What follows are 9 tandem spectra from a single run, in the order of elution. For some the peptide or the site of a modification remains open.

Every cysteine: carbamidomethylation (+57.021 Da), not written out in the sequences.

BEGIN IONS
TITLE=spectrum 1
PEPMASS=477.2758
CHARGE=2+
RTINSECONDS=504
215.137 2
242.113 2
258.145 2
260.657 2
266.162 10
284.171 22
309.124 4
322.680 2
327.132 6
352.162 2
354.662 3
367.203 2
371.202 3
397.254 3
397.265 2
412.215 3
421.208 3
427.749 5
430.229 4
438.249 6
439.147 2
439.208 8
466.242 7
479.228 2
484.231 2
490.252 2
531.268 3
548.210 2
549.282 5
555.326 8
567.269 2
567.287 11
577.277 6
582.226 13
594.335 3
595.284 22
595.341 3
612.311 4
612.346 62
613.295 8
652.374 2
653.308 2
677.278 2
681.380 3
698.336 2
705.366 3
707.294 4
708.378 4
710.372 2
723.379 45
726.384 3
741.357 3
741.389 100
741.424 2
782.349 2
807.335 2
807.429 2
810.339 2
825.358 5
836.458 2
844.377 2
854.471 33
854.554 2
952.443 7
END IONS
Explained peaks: y2 +HK = 284.171, y3 +I = 397.254, y5 +GT = 555.326, y6 +G = 612.346, y7 +E = 741.389, y7^2+ = 371.202, y8 +L = 854.471, b8 = 807.429, y2-18 = 266.162, y6-18 = 594.335, y7-18 = 723.379, y8-18 = 836.458, b7-18 = 652.374, internal TI = 215.137
Peptide call: VLEGGTIHK, confident, 98%

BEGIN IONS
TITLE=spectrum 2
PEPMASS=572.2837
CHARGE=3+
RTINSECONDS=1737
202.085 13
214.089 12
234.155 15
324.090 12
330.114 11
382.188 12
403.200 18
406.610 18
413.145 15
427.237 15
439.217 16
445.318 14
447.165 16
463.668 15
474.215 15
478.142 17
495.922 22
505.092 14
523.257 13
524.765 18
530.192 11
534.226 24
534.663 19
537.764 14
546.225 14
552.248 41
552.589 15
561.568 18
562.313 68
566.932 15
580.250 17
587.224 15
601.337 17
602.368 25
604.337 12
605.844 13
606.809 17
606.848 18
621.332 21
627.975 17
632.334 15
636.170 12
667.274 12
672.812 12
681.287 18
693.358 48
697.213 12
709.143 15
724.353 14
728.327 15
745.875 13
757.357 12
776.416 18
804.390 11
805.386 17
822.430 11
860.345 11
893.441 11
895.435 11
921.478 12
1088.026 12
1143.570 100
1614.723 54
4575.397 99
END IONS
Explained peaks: y5 = 562.313, y6 +M = 693.358, y8 +VE = 921.478, y11^2+ +MYE = 672.812, b7 = 893.441, y7-18 = 804.390, y12-18^2+ = 728.327
Peptide call: IKEMYEVEMSEAKK, fairly confident, 90%

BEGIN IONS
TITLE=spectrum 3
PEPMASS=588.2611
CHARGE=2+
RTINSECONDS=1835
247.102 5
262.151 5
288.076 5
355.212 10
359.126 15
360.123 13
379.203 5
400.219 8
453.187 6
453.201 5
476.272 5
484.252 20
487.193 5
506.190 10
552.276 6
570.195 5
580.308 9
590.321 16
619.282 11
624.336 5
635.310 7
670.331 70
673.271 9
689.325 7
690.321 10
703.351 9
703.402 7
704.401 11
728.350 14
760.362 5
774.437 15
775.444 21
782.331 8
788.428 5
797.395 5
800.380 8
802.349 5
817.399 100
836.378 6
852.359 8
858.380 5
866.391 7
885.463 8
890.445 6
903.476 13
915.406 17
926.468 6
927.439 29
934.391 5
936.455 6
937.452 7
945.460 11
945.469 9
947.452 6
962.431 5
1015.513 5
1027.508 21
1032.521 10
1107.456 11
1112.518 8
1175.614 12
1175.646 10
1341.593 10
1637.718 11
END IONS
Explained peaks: y3 +HAK = 355.212, y4 +E = 484.252, y5 +W = 670.331, y6 +F = 817.399, y7 +Q = 945.460, b3 +DDQ = 359.126, b4 +F = 506.190, y6-17 = 800.380, y7-18 = 927.439, internal WEH = 453.187
Peptide call: DDQFWEHAK, fairly confident, 85%

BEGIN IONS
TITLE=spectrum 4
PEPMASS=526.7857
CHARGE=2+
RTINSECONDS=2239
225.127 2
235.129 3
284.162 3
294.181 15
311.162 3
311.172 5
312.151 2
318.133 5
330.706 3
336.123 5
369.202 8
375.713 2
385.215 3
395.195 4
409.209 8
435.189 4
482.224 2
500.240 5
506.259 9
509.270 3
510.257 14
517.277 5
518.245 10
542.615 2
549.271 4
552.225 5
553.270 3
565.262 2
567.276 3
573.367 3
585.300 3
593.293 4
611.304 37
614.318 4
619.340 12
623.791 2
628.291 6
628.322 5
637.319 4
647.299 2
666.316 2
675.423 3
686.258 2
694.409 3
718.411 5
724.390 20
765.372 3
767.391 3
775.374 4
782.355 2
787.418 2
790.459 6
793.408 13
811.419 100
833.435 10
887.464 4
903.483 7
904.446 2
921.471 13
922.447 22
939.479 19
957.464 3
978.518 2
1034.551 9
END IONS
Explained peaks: y2 +FK = 294.181, y3 +D = 409.209, y4 +T = 510.257, y5 +T = 611.304, y6 +L = 724.390, y7 +S = 811.419, y8 +Q = 939.479, y5-18 = 593.293, y7-18 = 793.408, y8-18 = 921.471, y8-17 = 922.447, b3-18 = 311.172, internal TTD = 318.133
Peptide call: LQSLTTDFK, confident, 99%

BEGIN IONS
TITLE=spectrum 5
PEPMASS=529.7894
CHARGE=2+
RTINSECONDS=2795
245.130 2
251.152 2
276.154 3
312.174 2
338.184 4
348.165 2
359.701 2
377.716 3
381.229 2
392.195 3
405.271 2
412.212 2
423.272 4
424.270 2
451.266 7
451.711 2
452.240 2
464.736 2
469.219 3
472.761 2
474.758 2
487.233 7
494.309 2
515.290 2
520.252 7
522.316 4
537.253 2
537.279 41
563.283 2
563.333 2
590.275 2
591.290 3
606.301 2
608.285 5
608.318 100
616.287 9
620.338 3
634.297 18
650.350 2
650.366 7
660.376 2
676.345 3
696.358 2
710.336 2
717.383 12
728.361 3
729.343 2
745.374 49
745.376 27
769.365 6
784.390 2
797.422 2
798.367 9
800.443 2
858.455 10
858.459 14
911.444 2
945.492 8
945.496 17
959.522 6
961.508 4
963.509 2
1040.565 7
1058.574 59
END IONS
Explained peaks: y2 +YR = 338.184, y3 +I = 451.266, y6 +M[Oxidation]IF = 858.455, y7 +S = 945.492, b3 +LSM[Oxidation] = 348.165, b5 +IF = 608.318, y7-17^2+ = 464.736, parent = 1058.574
Peptide call: LSM[Oxidation]IFIYR, doubtful, 25%

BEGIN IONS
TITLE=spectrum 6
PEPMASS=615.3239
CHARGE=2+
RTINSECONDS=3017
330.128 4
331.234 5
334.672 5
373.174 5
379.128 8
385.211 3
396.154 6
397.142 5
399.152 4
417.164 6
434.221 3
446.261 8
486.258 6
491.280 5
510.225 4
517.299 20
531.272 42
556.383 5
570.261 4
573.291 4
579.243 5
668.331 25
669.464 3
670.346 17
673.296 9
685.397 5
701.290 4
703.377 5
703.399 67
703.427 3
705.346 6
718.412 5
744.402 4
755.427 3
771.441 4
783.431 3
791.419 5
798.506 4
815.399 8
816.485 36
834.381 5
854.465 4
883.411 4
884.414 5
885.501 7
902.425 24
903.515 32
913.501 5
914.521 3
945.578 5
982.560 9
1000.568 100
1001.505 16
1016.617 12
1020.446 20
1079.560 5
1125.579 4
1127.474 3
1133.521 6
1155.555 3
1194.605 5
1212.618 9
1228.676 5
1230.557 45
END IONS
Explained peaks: y3 +IAK = 331.234, y4 +D = 446.261, y5 +A = 517.299, y7 +SV = 703.399, y8 +L = 816.485, y9 +S = 903.515, y10 +P = 1000.568, y9-18 = 885.501, y10-18 = 982.560, b4-18 = 396.154, b5-17 = 510.225, internal SVAD = 373.174, internal PSLS = 385.211
Peptide call: DNPSLSVADIAK, confident, 99%

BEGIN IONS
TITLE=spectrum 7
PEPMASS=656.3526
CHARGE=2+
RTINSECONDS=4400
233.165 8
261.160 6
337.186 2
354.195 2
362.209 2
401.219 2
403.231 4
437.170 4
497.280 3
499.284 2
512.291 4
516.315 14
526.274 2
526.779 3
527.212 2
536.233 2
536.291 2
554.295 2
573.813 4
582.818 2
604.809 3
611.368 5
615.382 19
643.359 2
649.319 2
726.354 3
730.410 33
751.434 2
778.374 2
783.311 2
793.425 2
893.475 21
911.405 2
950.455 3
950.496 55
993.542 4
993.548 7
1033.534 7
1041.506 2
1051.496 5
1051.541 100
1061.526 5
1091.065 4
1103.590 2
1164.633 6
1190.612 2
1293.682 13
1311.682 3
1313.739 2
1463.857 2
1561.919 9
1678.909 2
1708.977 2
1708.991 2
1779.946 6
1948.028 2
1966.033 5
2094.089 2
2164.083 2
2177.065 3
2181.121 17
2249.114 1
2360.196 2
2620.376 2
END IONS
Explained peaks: y3 +LDR = 403.231, y4 +L = 516.315, y5 +V = 615.382, y6 +D = 730.410, y7 +Y = 893.475, y8 +G = 950.496, y9 +T = 1051.541, y9^2+ = 526.274, y10 +L = 1164.633, y10^2+ = 582.818, b2 +FL = 261.160, b3 +T = 362.209, y4-17 = 499.284, y9-18 = 1033.534, y10-18^2+ = 573.813, b4-18 = 401.219, b7-18 = 778.374, a2 = 233.165, internal TGYD = 437.170
Peptide call: FLTGYDVLLDR, confident, 99%

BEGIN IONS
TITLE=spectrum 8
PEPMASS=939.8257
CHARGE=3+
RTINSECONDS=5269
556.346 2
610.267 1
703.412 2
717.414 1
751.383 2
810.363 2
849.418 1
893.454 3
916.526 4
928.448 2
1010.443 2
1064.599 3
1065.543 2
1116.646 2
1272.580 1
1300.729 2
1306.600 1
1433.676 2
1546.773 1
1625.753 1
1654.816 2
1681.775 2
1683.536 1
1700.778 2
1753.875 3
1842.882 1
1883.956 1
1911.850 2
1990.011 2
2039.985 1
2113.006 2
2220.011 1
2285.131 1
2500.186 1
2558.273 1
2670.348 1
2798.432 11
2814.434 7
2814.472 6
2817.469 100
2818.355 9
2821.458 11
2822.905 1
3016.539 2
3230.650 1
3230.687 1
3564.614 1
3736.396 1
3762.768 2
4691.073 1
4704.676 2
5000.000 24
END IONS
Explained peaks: y6 = 717.414, y9 +IAY = 1064.599, y11 +HV = 1300.729, b13 = 1654.816, b14 +V = 1753.875, b21 = 2558.273, parent = 2817.469
Peptide call: QELDYLDREELLHVIAYQTDLIK, tentative, 60%

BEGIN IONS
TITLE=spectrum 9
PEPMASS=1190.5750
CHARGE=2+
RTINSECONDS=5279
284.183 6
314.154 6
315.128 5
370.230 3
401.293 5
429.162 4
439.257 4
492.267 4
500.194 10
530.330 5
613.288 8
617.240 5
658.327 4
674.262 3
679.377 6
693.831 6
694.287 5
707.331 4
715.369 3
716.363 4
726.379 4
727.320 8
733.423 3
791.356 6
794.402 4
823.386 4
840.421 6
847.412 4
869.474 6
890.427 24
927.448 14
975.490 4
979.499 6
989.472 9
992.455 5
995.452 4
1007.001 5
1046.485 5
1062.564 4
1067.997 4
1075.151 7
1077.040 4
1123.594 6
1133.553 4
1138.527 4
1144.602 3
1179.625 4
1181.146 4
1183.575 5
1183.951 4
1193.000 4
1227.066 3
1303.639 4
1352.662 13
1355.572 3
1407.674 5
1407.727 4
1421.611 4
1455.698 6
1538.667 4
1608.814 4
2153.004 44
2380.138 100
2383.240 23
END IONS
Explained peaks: y3 +ILR = 401.293, y4 +E = 530.330, y8 = 975.490, y11 +YDV = 1352.662, y19 = 2153.004, y20^2+ +L = 1133.553, b7 = 727.320, b8 +L = 840.421, b9 +S = 927.448, y6-17 = 715.369, y19-18^2+ = 1067.997, b8-17 = 823.386, parent = 2380.138, internal PESD = 429.162, internal PESDAL = 613.288
Peptide call: NLPESDALSTYDVNEMAEILR, fairly confident, 90%

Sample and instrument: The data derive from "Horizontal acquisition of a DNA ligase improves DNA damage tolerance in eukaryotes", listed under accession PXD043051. The sample was obtained from Adineta vaga. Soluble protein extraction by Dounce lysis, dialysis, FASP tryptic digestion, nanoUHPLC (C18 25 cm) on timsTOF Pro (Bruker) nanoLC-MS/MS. Experimental condition: material: whole animal soluble protein extract. Digestion enzyme: trypsin. Analysis was carried out on timsTOF Pro.